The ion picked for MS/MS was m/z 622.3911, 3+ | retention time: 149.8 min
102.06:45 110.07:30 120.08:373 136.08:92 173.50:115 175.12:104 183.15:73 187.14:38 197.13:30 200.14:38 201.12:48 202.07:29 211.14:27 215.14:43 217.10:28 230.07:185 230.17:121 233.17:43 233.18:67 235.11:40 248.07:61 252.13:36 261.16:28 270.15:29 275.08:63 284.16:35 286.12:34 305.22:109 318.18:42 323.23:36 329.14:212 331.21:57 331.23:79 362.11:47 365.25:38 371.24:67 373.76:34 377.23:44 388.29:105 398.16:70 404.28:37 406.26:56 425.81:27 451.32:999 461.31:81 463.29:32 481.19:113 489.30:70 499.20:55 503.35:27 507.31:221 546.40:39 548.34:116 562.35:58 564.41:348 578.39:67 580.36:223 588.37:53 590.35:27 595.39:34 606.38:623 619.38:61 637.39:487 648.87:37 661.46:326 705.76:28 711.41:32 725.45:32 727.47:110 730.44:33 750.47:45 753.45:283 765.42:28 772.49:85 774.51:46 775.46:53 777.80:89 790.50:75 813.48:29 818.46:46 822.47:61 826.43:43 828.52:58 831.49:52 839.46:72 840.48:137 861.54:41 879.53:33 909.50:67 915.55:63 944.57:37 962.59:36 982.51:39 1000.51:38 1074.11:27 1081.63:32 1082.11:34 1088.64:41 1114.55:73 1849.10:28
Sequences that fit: {"IK[TMTpro]DLSTIEPLK[TMTpro]": "possible", "LK[TMTpro]DISTLEPLK[TMTpro]": "possible"}
Observed mass: 1864.151 Da
Ion assignments (best match): [(102.06, "imm E"), (305.22, "cleaved tag"), (331.21, "b3 2+"), (331.23, "y3 2+"), (451.32, "y1"), (546.40, "b2"), (564.41, "y2"), (661.46, "y3"), (772.49, "y4-H2O"), (774.51, "b4"), (790.50, "y4"), (861.54, "b5"), (944.57, "b6-H2O"), (962.59, "b6")]

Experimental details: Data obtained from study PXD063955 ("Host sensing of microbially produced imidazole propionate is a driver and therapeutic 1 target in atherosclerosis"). The origin of the sample is Mus musculus. The protease used was trypsin. The fragmentation method was HCD, and the measurements were made on Orbitrap Fusion.